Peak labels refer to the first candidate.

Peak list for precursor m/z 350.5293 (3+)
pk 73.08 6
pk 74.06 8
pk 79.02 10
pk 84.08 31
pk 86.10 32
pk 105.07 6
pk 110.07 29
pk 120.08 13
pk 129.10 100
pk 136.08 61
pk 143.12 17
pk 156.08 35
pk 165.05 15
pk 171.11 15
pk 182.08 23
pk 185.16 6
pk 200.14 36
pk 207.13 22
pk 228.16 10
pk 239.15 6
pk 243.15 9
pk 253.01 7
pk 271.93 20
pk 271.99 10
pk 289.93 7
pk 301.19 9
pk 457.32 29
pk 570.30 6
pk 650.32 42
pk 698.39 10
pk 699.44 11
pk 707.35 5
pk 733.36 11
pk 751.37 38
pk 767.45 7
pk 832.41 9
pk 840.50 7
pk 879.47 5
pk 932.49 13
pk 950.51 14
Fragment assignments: T immonium at 74.06, K-NH3 immonium at 84.08, Y immonium at 136.08, a2 at 143.12, b2 at 171.11, y1 at 182.08, int(AKT) at 301.19, y5 at 650.32, y6-H2O at 733.36, y6 at 751.37, b7 at 767.45, y7 at 879.47, y8-H2O at 932.49, y8 at 950.51
Best candidate: VAKTPRNTY (very strong, 99%)
Theoretical neutral mass: 1048.5665 Da
Matched intensity: 39%
Bond coverage: 6 of 8
Source protein: Proliferation marker protein Ki-67 (MKI67, P46013)
Protein positions: 841-849
Taxon: Homo sapiens

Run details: The study covers Homo sapiens and Human immunodeficiency virus 1. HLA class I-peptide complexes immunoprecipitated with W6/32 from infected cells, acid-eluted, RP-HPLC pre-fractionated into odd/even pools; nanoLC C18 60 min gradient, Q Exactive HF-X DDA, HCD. Experimental condition: strain: CD4.221-C*12:02; material: B lymphoblastoid cells; treatment: HIV-1 NL4-3 PolV472A infection; genotype: virus Pol V472A mutant; time: 3 days post infection; extract: HLA class I peptides (W6/32 immunoprecipitation); fraction: odd fraction pool. The peptides were analyzed without enzymatic digestion.